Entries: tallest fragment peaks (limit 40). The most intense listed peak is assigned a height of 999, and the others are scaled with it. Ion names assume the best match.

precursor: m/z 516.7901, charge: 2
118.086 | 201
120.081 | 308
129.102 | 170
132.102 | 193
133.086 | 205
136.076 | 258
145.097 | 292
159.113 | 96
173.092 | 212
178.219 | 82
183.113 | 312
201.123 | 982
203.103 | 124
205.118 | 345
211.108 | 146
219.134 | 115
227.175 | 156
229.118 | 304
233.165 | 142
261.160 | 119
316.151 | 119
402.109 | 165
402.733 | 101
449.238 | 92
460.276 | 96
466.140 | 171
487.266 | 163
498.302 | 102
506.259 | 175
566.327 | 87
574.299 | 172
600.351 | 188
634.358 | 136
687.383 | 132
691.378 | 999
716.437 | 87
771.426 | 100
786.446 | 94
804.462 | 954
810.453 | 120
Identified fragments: y(1) = 118.086 | imm. F = 120.081 | a(2) = 201.123 | y(2) = 205.118 | b(2)-18 = 211.108 | b(2) = 229.118 | y(8)^2 = 402.733 | y(4) = 449.238 | y(5) = 506.259 | b(6)-18 = 566.327 | y(6) = 634.358 | y(7) = 691.378 | y(8)-18 = 786.446 | y(8) = 804.462 | b(8)-18 = 810.453
Peptide: EVIGKGPFSV
Assignment confidence: confident
Mods: none; Error: +0.5 ppm; Protein match: Peripheral plasma membrane protein CASK (CASK, O14936); Location: 16-25; Stretches of unproven order: E1-V2, P7-F8

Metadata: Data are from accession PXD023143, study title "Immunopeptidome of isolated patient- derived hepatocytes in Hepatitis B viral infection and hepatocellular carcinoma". Taxon: Homo sapiens. Experimental condition: extract: HLA-I bound peptides (immunoprecipitation). Proteolytic digestion was not part of the sample preparation. The peptide ions were fragmented by HCD; the mass spectrometer was Orbitrap Fusion Lumos.